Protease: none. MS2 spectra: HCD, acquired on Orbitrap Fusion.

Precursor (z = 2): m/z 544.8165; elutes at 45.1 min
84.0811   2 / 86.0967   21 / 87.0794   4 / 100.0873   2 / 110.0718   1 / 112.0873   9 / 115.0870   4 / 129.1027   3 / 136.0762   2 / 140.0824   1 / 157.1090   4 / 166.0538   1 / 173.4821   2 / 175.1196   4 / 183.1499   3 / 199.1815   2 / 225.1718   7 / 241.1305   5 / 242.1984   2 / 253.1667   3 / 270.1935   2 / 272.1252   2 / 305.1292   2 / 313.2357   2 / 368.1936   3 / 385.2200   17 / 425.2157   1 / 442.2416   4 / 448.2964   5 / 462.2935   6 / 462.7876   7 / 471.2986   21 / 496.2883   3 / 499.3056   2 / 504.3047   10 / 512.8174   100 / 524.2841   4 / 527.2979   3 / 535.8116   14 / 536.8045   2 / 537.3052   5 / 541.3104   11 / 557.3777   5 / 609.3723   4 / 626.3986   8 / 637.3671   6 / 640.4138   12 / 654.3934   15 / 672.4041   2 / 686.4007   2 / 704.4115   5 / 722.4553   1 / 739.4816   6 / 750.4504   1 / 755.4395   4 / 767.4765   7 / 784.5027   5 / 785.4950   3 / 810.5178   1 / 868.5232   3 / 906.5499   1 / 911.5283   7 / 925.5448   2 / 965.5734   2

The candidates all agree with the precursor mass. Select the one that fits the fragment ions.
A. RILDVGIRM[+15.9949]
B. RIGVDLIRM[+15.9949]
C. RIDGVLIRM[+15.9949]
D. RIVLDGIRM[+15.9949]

C

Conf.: secure
Assigned peaks:
  86.0967 imm(L/I)
  112.0873 imm(R-NH3)
  166.0538 y1
  242.1984 a2
  253.1667 b2-NH3
  270.1935 b2
  272.1252 int DGV
  305.1292 y2-NH3
  368.1936 b3-NH3
  385.2200 b3
  425.2157 b4-NH3
  442.2416 b4
  462.2935 b8²⁺
  512.8174 prec-CH4SO²⁺
  524.2841 b5-NH3
  535.8116 prec-H2O²⁺
  541.3104 b5
  626.3986 a6
  637.3671 b6-NH3
  640.4138 y6-CH4SO
  654.3934 b6
  704.4115 y6
  739.4816 a7
  750.4504 b7-NH3
  755.4395 y7-CH4SO
  767.4765 b7
  868.5232 y8-CH4SO
  906.5499 b8-NH3